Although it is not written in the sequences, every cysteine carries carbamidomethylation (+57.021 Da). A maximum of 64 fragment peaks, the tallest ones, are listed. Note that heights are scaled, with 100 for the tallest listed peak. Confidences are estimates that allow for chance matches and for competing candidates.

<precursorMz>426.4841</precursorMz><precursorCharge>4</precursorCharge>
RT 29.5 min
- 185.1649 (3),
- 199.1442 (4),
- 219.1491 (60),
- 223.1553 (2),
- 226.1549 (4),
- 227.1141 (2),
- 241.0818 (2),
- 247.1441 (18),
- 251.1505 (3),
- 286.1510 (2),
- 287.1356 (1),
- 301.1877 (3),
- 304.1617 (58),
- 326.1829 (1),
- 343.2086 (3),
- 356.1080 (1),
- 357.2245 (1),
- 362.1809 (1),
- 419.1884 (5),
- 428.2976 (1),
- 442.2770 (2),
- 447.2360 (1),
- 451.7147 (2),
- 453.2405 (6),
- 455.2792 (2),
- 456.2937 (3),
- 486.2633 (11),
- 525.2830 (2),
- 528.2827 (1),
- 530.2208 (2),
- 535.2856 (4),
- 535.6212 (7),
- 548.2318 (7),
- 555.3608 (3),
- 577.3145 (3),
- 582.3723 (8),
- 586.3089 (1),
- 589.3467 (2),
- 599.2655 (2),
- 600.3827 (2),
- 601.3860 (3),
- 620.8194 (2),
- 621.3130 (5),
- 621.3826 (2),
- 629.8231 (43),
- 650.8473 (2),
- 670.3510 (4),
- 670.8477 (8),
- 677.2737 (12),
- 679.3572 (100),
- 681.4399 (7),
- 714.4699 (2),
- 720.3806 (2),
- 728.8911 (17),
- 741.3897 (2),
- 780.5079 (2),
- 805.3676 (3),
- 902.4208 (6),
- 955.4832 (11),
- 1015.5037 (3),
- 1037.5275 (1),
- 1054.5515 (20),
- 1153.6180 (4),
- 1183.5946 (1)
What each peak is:
  304.16 y2
  419.19 y3
  548.23 y4
  677.27 y5
  805.37 y6
  902.42 y7
  451.71 y7^2+
  1015.50 y8
  586.31 y9^2+
  629.82 y10^2+
  679.36 y11^2+
  453.24 y11^3+
  728.89 y12^2+
  486.26 y12^3+
  535.29 y13^3+
  247.14 b2
  286.15 y2-H2O
  287.14 y2-NH3
  530.22 y4-H2O
  620.82 y10-H2O^2+
  621.31 y10-NH3^2+
  670.35 y11-H2O^2+
  670.85 y11-NH3^2+
  720.38 y12-NH3^2+
  219.15 a2
  199.14 int(VV)
  226.15 int(PK)
  343.21 int(VSR)
  357.22 int(SRL)
  442.28 int(VVSR)
  456.29 int(VSRL)
  599.27 int(PKEED)
  535.62 y13^3+ isotope
Peptide: VFVVSRLPKEEDER (almost certain)
Modified residues: none | Calculated monoisotopic mass: 1701.9050 Da | Error: +1.4 ppm | Matched intensity: 80% | Bond coverage: 12 of 13 | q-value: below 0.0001 | Source protein: NADH-ubiquinone oxidoreductase-like protein (CTHT_0029890, G0S8H4) | Location: 137-150 | Species: Chaetomium thermophilum

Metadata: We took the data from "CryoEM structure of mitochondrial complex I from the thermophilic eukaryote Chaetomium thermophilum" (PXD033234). Taxonomy: Thermochaetoides thermophila. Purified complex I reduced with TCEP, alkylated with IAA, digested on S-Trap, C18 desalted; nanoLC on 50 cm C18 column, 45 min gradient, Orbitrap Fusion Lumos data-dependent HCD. The sample: material: purified mitochondrial complex I. The sample was digested using trypsin. The instrument was Orbitrap Fusion Lumos, and the fragmentation method was HCD.